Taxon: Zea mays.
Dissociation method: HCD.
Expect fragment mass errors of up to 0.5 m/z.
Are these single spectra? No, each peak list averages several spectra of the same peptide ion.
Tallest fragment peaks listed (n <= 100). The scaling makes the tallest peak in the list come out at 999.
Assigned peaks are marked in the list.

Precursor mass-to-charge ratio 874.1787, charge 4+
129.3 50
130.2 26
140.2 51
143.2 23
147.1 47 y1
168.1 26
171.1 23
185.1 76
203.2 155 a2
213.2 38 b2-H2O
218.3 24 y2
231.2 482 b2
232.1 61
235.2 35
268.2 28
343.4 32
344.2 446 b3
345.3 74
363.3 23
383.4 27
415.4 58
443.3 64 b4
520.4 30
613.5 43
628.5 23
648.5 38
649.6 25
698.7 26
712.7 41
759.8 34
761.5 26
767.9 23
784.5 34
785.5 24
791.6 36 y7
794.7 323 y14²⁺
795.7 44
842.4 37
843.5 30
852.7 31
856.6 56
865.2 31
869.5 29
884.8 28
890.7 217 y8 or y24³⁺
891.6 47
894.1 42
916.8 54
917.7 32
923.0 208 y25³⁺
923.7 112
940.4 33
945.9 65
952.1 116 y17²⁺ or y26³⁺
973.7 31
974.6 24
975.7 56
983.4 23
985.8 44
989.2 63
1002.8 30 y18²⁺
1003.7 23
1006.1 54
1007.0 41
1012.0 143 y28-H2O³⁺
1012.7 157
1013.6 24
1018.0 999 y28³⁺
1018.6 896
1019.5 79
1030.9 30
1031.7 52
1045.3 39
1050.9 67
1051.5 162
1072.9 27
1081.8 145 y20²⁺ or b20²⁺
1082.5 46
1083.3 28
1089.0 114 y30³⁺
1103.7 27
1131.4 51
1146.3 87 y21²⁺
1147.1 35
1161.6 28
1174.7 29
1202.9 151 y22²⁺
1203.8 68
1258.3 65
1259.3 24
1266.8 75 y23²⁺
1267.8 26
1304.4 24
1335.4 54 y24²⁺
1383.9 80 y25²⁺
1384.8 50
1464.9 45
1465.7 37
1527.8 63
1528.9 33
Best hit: TELVPTSPHQLETGTAEDVRTEPDVSQEQTAK (very high, 99%)
Modified residues: none; Backbone bonds with an ion: 13 of 31; Residues the ladder does not order: T1-E2, P5-S7, E12-G14, T15-D18, V19-V25, S26-T30